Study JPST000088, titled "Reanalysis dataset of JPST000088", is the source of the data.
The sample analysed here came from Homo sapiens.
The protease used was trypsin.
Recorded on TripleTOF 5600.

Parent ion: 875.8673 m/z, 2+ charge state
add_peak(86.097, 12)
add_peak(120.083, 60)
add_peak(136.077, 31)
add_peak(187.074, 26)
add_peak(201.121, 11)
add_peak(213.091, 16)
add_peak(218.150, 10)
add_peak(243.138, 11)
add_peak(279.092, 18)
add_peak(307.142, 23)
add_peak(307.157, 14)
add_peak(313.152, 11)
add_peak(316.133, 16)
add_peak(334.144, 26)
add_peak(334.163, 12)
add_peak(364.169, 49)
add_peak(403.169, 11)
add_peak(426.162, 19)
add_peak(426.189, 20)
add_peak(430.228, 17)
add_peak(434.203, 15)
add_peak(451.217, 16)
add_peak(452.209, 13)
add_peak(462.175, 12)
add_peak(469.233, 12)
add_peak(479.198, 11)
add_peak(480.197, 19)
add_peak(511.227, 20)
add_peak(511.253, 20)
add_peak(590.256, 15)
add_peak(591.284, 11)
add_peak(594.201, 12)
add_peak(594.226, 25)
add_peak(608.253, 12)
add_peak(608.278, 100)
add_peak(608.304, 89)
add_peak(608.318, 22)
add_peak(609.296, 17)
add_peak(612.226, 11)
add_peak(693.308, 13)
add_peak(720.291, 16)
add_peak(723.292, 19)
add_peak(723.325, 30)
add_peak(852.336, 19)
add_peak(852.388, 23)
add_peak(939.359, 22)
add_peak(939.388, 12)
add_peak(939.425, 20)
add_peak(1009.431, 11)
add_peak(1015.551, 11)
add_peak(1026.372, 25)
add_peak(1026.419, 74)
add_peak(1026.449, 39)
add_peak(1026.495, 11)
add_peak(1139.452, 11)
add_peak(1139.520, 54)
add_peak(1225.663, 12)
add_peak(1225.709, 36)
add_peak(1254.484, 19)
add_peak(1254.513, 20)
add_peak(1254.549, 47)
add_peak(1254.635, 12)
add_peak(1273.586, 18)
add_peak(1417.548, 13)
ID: EGFYDLSSEDPFGC(+57.02)K
Conf.: near certain
Modifications: carbamidomethylation on C14
Precursor mass error: +0.5 ppm
Bonds covered: 11 of 14
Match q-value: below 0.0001
Organism: Homo sapiens
Order not shown by the fragments: E1-G2, S8-E9, C14-K15
Ion assignments:
86.097 → immonium L/I
120.083 → immonium F
136.077 → immonium Y
187.074 → b2
307.142 → y2
316.133 → b3-18
334.144 → b3
364.169 → y3
479.198 → b4-18
511.227 → y4
594.226 → b5-18
608.278 → y5
612.226 → b5
723.325 → y6
939.388 → y8
1026.419 → y9
1139.520 → y10
1254.513 → y11